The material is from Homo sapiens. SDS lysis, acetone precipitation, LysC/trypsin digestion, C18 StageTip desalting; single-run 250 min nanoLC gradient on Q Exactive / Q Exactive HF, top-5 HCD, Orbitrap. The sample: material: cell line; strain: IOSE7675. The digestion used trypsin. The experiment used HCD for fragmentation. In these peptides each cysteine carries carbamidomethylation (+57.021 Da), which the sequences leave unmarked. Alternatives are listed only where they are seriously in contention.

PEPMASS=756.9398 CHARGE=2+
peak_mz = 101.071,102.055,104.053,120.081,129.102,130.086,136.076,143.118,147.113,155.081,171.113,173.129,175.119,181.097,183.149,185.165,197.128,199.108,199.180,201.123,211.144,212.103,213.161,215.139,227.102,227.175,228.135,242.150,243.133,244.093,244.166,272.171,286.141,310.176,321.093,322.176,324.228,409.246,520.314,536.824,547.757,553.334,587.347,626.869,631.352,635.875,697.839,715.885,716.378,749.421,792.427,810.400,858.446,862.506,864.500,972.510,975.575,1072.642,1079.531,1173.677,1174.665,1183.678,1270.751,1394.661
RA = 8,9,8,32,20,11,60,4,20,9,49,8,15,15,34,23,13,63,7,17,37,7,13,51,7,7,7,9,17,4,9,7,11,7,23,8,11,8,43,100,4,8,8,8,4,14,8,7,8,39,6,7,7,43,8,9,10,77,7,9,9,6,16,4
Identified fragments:
147.11 → y1
310.18 → y2
520.31 → y4
749.42 → y6
862.51 → y7
1072.64 → y9
536.82 → y9++
1173.68 → y10
587.35 → y10++
1270.75 → y11
635.88 → y11++
243.13 → b2
129.10 → y1-H2O
130.09 → y1-NH3
631.35 → y5-NH3
626.87 → y11-H2O++
322.18 → b3-H2O
102.06 → a1
215.14 → a2
171.11 → internal PT-CO
181.10 → internal PT-H2O
183.15 → internal LP-CO
199.11 → internal PT
199.18 → internal LI-CO
211.14 → internal LP
227.18 → internal LI
324.23 → internal PLI
409.25 → internal LPTP
553.33 → internal PLITQ
101.07 → imm Q
136.08 → imm Y
Proposed peptide: ELPTPLITQPLYK (firm)
Mods: none | Explained intensity: 71% | Source protein: Rho GTPase-activating protein SYDE1 (SYDE1, Q6ZW31) | Location: 481-493